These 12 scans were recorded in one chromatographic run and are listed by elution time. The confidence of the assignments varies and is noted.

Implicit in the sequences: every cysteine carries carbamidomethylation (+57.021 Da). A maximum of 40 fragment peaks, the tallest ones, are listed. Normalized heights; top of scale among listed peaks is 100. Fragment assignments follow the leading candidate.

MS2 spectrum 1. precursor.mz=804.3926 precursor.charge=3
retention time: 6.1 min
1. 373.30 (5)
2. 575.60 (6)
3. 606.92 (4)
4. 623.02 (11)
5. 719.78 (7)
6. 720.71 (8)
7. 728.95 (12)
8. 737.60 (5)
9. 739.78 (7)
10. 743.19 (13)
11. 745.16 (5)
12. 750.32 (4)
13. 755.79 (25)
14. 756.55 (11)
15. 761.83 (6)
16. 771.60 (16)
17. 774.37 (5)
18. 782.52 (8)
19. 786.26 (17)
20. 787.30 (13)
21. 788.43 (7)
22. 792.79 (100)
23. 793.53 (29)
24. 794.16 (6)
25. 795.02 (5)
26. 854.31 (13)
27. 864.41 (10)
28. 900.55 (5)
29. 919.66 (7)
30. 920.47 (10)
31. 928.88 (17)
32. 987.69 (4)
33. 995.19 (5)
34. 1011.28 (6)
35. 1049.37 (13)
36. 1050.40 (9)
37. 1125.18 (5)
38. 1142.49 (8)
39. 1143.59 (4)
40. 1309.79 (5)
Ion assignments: y3 +PEK 373.30, y11²⁺ 623.02, y13²⁺ +PD 728.95, y14²⁺ +K 792.79, y16²⁺ +AA 864.41, y17²⁺ +E 928.88, y19²⁺ +LE 1049.37, y21²⁺ +GK 1142.49, y21³⁺ 761.83, b21³⁺ or y21-H2O³⁺ 755.79, b16-H2O²⁺ or b16-NH3²⁺ 854.31
Sequence: QGKLEEAAKPDEQGQDEGKPEK 90%
PTMs: none
Bond coverage: 8 of 21
Species: Rattus norvegicus

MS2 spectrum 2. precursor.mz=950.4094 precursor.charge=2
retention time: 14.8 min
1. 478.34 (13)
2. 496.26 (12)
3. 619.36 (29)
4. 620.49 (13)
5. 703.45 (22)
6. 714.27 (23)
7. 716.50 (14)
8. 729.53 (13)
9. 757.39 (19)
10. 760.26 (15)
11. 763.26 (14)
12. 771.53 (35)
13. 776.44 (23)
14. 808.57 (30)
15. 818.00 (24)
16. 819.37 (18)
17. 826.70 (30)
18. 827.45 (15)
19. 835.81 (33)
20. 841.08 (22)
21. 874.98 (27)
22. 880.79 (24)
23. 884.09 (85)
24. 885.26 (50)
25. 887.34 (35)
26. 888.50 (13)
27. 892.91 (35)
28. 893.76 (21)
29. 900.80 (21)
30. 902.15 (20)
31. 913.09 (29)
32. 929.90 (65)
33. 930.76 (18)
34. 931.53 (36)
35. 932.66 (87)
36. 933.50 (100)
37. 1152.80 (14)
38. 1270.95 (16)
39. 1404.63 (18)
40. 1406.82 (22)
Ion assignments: y7 714.27, y14 1404.63, y15²⁺ +H 771.53, y16²⁺ +K 835.81, y17²⁺ +D 892.91, b4 496.26, b8 902.15, y9 or b8-H2O 884.09
Sequence: DDKHGGYENAVHSGALDD 90%
PTMs: none
Bond coverage: 6 of 17
Species: Rattus norvegicus

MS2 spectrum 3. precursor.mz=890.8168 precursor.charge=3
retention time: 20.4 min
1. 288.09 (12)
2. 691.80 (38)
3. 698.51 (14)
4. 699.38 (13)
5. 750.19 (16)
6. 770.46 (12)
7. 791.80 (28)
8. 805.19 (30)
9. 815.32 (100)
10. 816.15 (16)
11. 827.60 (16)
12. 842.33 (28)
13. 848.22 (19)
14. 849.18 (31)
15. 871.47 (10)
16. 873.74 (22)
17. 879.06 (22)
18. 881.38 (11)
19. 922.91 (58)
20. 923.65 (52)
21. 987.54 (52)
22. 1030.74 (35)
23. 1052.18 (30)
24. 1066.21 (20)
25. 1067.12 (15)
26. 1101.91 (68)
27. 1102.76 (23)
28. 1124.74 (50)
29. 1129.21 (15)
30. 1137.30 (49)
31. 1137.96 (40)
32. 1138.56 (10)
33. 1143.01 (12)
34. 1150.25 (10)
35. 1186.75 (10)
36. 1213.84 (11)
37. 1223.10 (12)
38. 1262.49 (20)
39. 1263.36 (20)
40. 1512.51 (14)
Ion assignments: y11²⁺ 691.80, y15²⁺ 922.91, y17²⁺ +SK 1030.74, y18²⁺ +A 1066.21, y19²⁺ +A 1101.91, y20²⁺ +A 1137.30, y21²⁺ +V 1186.75, y21³⁺ 791.80, y22³⁺ +A 815.32, y23³⁺ +V 848.22, b10 923.65, b21²⁺ 1124.74, b21³⁺ 750.19, b15-H2O²⁺ 770.46, b8 or y5 698.51, b23³⁺ or y23-H2O³⁺ 842.33, b23²⁺ or y23-H2O²⁺ 1262.49
Sequence: KVAVAAASKPHVEIRQDGDQFYIK 90%
PTMs: none
Bond coverage: 11 of 23
Species: Rattus norvegicus

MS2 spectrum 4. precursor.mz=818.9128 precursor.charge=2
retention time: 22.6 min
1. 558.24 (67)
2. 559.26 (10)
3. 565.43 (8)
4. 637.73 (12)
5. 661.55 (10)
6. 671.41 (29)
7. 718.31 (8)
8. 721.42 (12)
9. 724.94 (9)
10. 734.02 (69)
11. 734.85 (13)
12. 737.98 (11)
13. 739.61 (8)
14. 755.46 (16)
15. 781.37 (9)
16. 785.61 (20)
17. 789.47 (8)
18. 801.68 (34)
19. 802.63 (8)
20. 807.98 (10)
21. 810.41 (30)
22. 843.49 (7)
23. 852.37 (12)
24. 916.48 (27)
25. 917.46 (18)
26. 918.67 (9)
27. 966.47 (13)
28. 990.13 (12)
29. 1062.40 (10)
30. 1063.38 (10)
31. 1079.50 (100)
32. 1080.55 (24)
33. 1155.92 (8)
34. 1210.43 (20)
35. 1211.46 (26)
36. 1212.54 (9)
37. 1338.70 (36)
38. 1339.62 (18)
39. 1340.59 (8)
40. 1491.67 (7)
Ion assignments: y5 558.24, y6 +L 671.41, y8 +MN 916.48, y9 +Y 1079.50, y10 +M 1210.43, y11 +Q 1338.70, y12²⁺ +K 734.02, b6 721.42, b7 +M 852.37, b8 +N 966.47, y12-H2O²⁺ 724.94, y13-H2O²⁺ 781.37, y9-NH3 or b9-NH3 1062.40, y5 13C 559.26, y8 13C 917.46, y9 13C 1080.55, y11 13C 1339.62
Sequence: GIKQMYMNLPQGEK 99%
PTMs: none
Bond coverage: 8 of 13

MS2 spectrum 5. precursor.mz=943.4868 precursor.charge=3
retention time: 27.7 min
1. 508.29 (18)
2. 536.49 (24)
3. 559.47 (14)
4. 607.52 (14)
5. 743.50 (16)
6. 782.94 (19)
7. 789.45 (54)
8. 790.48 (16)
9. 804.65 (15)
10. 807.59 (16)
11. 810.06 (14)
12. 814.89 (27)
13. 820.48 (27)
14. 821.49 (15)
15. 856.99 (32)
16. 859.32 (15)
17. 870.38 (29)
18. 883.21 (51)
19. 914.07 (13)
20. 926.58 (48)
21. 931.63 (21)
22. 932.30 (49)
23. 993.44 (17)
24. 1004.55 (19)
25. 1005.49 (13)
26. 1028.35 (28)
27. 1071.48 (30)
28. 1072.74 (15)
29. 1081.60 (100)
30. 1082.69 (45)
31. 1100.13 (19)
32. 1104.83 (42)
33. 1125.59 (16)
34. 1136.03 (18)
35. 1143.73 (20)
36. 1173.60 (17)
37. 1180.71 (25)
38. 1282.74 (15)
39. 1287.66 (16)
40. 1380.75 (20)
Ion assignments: y10 1071.48, y10²⁺ 536.49, y12 +SE 1287.66, y17²⁺ 883.21, y19²⁺ +KD 1004.55, y21²⁺ +SL 1104.83, y23³⁺ +IH 820.48, b11 1282.74, b15²⁺ 814.89, b21²⁺ 1136.03, b8-H2O or y18-H2O²⁺ 931.63
Sequence: ELQIHSLKDAFASTSEGPEKTPVSTR 90%
PTMs: none
Bond coverage: 9 of 25
Species: Rattus norvegicus

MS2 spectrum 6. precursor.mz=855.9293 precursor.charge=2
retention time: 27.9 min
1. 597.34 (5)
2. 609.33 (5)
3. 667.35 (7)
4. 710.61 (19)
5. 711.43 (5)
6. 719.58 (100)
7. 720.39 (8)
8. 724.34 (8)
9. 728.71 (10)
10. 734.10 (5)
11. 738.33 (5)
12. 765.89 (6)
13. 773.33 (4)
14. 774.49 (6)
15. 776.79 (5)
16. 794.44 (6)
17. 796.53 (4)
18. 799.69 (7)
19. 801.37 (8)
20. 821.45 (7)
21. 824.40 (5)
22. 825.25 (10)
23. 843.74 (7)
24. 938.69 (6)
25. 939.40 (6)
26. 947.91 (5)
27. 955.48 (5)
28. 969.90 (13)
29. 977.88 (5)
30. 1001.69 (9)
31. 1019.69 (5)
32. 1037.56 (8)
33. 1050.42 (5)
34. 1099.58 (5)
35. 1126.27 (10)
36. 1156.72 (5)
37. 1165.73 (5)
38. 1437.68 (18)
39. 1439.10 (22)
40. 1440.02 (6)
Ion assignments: y6 667.35, y7 +A 738.33, y10 +VAE 1037.56, y14 1437.68, y14²⁺ 719.58, b7 773.33, y10-H2O 1019.69, y14-H2O²⁺ 710.61, b9-H2O 955.48, b14-H2O²⁺ 724.34
Sequence: ICPSDTVAEAVANHVK 90%
PTMs: only the fixed ones
Bond coverage: 5 of 15

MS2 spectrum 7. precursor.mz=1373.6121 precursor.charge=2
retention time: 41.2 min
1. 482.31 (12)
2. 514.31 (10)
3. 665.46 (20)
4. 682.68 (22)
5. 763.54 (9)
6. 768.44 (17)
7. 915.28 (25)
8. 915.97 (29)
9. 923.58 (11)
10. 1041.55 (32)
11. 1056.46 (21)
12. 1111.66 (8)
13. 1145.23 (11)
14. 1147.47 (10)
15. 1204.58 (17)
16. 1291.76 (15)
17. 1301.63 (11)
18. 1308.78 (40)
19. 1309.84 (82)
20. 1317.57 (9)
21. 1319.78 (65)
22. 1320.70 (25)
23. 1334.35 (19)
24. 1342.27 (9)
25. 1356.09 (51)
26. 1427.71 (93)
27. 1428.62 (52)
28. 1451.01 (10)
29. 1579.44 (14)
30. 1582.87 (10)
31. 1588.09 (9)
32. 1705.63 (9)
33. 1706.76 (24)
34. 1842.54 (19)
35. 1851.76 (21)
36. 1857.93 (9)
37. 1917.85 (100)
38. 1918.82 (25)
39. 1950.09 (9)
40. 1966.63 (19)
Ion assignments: y6 665.46, y13 1427.71, y17 1917.85, b9 1041.55, b10 +Y 1204.58, b11 +D 1319.78, b16 1851.76, b11-H2O 1301.63, a11 or b23-H2O²⁺ 1291.76, b11 13C 1320.70, y13 13C 1428.62, y17 13C 1918.82
Sequence: AHLSICFPDYDGPNTYDDAGNYIK 90%
PTMs: only the fixed ones
Bond coverage: 6 of 23
Species: Rattus norvegicus

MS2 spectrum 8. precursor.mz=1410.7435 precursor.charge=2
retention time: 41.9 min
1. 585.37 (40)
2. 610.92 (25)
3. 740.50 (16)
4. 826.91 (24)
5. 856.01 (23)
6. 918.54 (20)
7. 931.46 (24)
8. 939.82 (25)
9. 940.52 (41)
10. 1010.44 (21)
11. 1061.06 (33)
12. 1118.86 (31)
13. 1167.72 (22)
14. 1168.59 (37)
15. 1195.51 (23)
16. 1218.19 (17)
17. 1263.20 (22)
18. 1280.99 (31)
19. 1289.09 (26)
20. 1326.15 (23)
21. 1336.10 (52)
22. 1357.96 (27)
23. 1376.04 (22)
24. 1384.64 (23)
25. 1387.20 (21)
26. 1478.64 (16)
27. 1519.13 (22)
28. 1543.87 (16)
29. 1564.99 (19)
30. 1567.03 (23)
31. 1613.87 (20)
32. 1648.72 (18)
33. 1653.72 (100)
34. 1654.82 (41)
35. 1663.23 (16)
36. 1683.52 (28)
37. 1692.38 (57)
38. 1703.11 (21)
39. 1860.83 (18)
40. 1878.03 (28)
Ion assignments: y5 585.37, y11 1167.72, y14 +PVD 1478.64, b14 1653.72, b15²⁺ +G 856.01, b19²⁺ 1061.06, b20²⁺ +D 1118.86, b10-H2O 1195.51, b14 13C 1654.82
Sequence: RDYIDHVSQVEPVDGVVLVDPELVK 60%

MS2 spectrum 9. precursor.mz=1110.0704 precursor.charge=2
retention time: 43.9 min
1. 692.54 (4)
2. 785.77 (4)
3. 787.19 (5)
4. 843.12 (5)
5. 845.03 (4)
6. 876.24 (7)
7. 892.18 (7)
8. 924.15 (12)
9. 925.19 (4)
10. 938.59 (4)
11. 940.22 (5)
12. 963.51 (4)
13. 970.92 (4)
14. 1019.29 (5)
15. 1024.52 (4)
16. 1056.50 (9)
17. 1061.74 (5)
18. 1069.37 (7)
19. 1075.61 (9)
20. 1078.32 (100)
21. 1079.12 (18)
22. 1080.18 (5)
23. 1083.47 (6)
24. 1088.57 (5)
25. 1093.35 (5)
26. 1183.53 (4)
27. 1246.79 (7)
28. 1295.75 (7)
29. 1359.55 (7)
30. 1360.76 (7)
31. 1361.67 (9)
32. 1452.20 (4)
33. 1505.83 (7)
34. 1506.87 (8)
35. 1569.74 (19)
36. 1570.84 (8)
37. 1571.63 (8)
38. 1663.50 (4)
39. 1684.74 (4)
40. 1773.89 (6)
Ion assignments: y5 692.54, y8 +IM(ox)M 1083.47, y10 +IY 1359.55, y12 +PI 1569.74, y14²⁺ +YN 924.15, y12 13C 1570.84
Sequence: TASIYNPIIYIM(ox)MNKQFR 45%; else TASIYNPIIYIMM(ox)NKQFR 45%
Species: Rattus norvegicus

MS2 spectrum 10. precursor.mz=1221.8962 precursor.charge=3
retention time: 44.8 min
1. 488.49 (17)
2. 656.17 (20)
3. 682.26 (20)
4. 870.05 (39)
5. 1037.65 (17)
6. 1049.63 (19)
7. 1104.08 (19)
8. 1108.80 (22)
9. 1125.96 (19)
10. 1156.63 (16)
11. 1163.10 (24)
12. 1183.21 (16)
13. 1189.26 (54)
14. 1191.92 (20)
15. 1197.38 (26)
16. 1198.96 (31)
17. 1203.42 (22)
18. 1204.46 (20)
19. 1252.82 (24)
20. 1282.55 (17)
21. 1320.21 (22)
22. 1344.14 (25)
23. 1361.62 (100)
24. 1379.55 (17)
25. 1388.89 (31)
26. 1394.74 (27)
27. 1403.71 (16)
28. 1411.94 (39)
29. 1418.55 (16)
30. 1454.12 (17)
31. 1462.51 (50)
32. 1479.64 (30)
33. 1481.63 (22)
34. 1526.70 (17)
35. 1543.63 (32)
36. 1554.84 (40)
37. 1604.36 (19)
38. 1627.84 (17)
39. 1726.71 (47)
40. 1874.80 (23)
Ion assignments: y9 1252.82, y12 +VFE 1627.84, y22²⁺ 1411.94, y25²⁺ +GKT 1554.84, y26²⁺ +V 1604.36, y28²⁺ +ED 1726.71, y29³⁺ +L 1189.26, y23²⁺ or b13 1462.51, b26-H2O²⁺ or b26-NH3²⁺ 1543.63
Sequence: VLEDVGKTTPQYMEGMEQVFEQCQQFEEKR 60%

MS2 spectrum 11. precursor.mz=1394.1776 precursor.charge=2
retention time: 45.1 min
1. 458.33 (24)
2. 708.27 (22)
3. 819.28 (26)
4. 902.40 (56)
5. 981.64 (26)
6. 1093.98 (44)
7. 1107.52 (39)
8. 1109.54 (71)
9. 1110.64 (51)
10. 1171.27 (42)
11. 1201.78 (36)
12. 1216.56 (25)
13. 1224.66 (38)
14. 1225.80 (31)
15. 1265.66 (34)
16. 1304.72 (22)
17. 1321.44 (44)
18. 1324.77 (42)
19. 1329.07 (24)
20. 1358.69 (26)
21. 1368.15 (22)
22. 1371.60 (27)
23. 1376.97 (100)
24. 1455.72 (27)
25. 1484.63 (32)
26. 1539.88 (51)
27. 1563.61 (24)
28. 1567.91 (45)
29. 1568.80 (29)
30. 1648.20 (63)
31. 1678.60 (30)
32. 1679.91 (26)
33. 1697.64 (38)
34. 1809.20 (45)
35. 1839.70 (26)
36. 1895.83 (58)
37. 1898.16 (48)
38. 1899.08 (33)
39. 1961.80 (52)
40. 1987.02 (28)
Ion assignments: y9 1109.54, y10 +D 1224.66, y13 +LMV 1567.91, b14 1563.61, b15 +D 1678.60, b23²⁺ 1321.44, y14-NH3 1679.91, b17-NH3 1961.80, y23-H2O²⁺ or y23-NH3²⁺ 1329.07, y9 13C 1110.64, y10 13C 1225.80, y13 13C 1568.80
Sequence: LNFNSEGEAEELMVDNWRPAQPLK 60%

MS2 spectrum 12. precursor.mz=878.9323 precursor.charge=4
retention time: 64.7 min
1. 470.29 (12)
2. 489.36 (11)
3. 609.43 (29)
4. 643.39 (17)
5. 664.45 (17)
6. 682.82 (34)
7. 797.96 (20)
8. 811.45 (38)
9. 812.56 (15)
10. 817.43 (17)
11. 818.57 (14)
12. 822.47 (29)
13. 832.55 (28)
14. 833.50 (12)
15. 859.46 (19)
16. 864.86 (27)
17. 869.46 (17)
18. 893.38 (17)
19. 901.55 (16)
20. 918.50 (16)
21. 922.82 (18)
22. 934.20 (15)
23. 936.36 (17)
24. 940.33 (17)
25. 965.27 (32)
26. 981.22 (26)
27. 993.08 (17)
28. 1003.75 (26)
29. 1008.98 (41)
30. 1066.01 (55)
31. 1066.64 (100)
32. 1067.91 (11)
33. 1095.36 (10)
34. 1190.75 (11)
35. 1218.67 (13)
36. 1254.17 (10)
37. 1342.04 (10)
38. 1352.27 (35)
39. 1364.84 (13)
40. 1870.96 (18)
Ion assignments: y6 643.39, y8 +PA 811.45, y9²⁺ +Q 470.29, y19²⁺ 1066.01, b6 664.45, b14²⁺ 797.96, b16 +YL 1870.96, b16²⁺ 936.36, y16-H2O²⁺ 869.46, b11-NH3 1218.67, b12-H2O 1364.84, y8 13C 812.56
Sequence: LGDNTYPFLLTFPDYLPCSVM(ox)LQPAPQDVGK 60%

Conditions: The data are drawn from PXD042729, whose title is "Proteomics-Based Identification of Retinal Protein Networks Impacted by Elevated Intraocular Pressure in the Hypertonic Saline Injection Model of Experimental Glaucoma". Biological source: Rattus norvegicus. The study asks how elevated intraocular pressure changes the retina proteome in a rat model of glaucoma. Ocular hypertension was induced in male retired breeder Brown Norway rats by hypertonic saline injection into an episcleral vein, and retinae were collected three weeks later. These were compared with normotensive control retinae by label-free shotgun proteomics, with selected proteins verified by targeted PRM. Recorded for this sample: strain: Brown Norway; material: retina. The peptides result from digestion with trypsin. Instrument | LTQ Orbitrap Velos. Low-resolution MS/MS; allow 0.5 m/z on fragment masses.